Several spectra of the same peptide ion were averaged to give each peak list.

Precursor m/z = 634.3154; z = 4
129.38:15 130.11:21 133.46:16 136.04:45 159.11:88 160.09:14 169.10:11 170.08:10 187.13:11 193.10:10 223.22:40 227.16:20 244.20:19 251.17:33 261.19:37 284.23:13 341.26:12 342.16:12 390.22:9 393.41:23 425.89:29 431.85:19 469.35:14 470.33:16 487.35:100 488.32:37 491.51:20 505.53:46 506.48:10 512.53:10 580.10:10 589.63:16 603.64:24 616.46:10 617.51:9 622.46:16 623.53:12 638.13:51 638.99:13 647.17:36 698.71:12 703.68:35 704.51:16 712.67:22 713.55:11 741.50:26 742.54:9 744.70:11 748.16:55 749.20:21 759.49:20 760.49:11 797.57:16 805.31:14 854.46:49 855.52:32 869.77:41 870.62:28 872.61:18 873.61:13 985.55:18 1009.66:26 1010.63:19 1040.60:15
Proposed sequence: HIGSNLHLHPVSMAWGYFPENK (0.99)
Mods: none
Calculated monoisotopic mass: 2533.2325 Da
Stretches of unproven order: H1-I2, G3-L6, P10-V11, Y17-F18, N21-K22
Assignments: 261.19 y2+ +NK | 390.22 y3+ +E | 487.35 y4+ +P | 797.57 y6+ +YF | 854.46 y7+ +G | 1040.60 y8+ +W | 251.17 b2+ +HI | 622.46 b6+ | 759.49 b7+ +H | 872.61 b8+ +L | 1009.66 b9+ +H | 505.53 b9++ | 603.64 b11++ +PV | 647.17 b12++ +S | 712.67 b13++ +M | 748.16 b14++ +A | 869.77 b16++ +WG | 130.11 y1-NH3+ | 223.22 a2+ | 244.20 y2-NH3+ or y4++ | 136.04 immonium Y | 159.11 immonium W | 488.32 y4+ iso1 | 760.49 b7+ iso1 | 855.52 y7+ iso1 | 873.61 b8+ iso1 | 1010.63 b9+ iso1

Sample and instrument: The biological material was derived from Zea mays. Fragmentation technique: HCD. Fragment masses are of low resolution, good to about 0.5 m/z.